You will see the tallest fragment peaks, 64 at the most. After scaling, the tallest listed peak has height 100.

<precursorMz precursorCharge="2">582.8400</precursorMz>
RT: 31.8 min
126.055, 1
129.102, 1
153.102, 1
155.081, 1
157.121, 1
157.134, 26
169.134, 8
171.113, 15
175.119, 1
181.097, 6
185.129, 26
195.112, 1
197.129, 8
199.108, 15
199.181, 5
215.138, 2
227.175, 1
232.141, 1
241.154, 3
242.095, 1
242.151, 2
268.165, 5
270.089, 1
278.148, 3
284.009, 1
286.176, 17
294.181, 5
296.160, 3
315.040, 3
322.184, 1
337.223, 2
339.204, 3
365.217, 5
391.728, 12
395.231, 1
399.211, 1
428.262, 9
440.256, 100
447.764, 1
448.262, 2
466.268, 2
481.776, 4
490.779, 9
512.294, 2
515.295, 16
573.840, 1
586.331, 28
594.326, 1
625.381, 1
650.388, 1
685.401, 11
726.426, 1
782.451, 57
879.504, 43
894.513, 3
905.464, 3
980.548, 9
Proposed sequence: AITPPVASPVGR (prob. 99%)
Molecular formula: C52H89N15O15; Theoretical neutral mass: 1163.6663 Da; Explained intensity: 91%; Backbone bonds with an ion: 9 of 11; Species: Homo sapiens; Residues whose order the peaks leave open: A1-I2, P9-V10
Peaks accounted for: 440.256 y9^2; 782.451 y8; 879.504 y9; 586.331 y6; 157.134 a2; 185.129 b2; 286.176 b3; 515.295 y5; 171.113 internal VA; 199.108 internal TP; 391.728 y8^2; 685.401 y7; 980.548 y10; 490.779 y10^2; 428.262 y4; 169.134 internal PV-28; 197.129 internal PV; 181.097 internal TP-18; 294.181 internal PPV; 365.217 b4-18; 268.165 b3-18; 481.776 y10-18^2; 278.148 internal TPP-18; 296.160 internal TPP; 215.138 internal IT; 395.231 internal TPPV; 175.119 y1; 232.141 y2; 573.840 parent-18^2; 195.112 internal PP; 650.388 b7

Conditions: Organism of origin: Homo sapiens. Protease: trypsin. Ion dissociation was performed by HCD.